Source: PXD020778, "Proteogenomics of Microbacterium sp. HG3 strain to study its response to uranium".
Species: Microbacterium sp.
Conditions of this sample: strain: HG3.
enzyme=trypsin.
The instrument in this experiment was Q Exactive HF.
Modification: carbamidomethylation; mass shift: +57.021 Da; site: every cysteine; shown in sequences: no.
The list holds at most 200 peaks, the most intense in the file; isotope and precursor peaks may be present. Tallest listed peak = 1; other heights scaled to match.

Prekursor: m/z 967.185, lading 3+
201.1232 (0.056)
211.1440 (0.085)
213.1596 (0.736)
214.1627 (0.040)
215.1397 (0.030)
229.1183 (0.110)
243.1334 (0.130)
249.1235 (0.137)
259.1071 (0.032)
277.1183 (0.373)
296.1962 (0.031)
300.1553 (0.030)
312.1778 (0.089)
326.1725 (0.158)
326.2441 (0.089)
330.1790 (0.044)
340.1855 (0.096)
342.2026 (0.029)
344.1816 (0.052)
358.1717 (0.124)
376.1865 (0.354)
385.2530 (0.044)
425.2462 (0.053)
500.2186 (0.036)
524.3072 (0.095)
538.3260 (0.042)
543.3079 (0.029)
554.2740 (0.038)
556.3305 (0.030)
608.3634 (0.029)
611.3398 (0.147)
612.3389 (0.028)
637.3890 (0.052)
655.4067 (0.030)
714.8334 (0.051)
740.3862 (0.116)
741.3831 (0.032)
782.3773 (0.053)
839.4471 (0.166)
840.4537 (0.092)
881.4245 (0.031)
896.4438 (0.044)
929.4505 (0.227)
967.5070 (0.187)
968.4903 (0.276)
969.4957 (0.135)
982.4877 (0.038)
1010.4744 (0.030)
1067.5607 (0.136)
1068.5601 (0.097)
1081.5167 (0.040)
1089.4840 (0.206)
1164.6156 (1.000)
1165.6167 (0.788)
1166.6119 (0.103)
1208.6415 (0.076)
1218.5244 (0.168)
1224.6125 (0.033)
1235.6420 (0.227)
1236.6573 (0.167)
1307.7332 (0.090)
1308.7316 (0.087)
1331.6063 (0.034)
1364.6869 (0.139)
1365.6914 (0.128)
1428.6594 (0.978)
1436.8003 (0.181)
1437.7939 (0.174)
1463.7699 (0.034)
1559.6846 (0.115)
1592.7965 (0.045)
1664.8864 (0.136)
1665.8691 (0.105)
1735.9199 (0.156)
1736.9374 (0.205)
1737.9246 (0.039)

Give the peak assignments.
312.1778 [y2 +HR] | 611.3398 [y4 +WL] | 740.3862 [y5 +E] | 839.4471 [y6 +V] | 1067.5607 [y8 +VE] | 1164.6156 [y9 +P] | 1235.6420 [y10 +A] | 1364.6869 [y11 +E] | 1463.7699 [y12 +V] | 1592.7965 [y13 +E] | 213.1596 [b2 +IV] | 326.2441 [b3 +I] | 556.3305 [b5 +ET] | 655.4067 [b6 +V] | 1208.6415 [b11] | 1307.7332 [b12 +V] | 1436.8003 [b13 +E] | 1664.8864 [b15 +VE] | 1735.9199 [b16 +A] | 538.3260 [b5-18] | 637.3890 [b6-18] | 201.1232 [internal-TV] | 215.1397 [internal-IE-28] | 229.1183 [internal-EV] | 243.1334 [internal-IE] | 300.1553 [internal-VEA] | 326.1725 [internal-PVE] | 342.2026 [internal-VIE] | 344.1816 [internal-IET] | 214.1627 [b2 iso1] | 612.3389 [y4 iso1] | 741.3831 [y5 iso1] | 840.4537 [y6 iso1] | 1068.5601 [y8 iso1] | 1165.6167 [y9 iso1] | 1166.6119 [y9 iso2] | 1308.7316 [b12 iso1] | 1365.6914 [y11 iso1] | 1437.7939 [b13 iso1] | 1736.9374 [b16 iso1]

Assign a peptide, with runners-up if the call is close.
IVIETVNPGREVEVEAPVEVEWLHR
Estimated confidence: high
Also possible: none
Likely co-fragmented peptide: EFVMPLECPECGTPLR (2+), giving 277.1183 [b2] | 376.1865 [b3] | 385.2530 [y3] | 929.4505 [y8] | 1089.4840 [y9] | 1218.5244 [y10] | 1331.6063 [y11] | 1428.6594 [y12]